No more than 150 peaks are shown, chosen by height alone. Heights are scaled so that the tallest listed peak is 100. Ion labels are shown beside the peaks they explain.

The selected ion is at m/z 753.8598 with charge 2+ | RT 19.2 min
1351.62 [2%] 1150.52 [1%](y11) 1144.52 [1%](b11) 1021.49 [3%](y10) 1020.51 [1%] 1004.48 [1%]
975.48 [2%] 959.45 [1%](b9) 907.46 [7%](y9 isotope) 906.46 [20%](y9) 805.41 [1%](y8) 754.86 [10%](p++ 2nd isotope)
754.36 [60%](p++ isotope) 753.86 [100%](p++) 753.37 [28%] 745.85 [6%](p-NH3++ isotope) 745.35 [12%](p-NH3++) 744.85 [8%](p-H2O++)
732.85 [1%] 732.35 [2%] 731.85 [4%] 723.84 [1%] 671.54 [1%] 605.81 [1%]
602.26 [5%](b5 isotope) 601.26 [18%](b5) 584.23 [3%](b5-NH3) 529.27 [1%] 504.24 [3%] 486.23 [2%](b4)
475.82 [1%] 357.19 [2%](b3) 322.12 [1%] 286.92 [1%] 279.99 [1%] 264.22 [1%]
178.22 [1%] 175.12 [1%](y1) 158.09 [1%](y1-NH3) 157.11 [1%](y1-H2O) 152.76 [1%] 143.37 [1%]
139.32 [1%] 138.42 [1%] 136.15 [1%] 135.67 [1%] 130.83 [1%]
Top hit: RAEEN(deam)TSVAGQTSR
Estimated confidence: high
PTMs: deamidation on N5
Error: -1.3 ppm
Matched intensity: 82%
Source protein: Proline dehydrogenase (Fjoh_2814, A5FG39)
Position in protein: 361-374
Order taken from the database: R1-E3, S7-A9, G10-Q11, T12-S13

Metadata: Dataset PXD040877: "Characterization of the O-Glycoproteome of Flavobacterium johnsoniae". Source species: Flavobacterium johnsoniae UW101. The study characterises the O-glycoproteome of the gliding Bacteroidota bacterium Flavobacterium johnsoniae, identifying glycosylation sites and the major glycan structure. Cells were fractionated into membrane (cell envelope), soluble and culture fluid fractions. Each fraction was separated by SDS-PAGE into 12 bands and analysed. Experimental condition: strain: UW101; extract: SDS-PAGE gel bands, trypsin digest. Digested with trypsin. The peptides were measured on Orbitrap Fusion Lumos.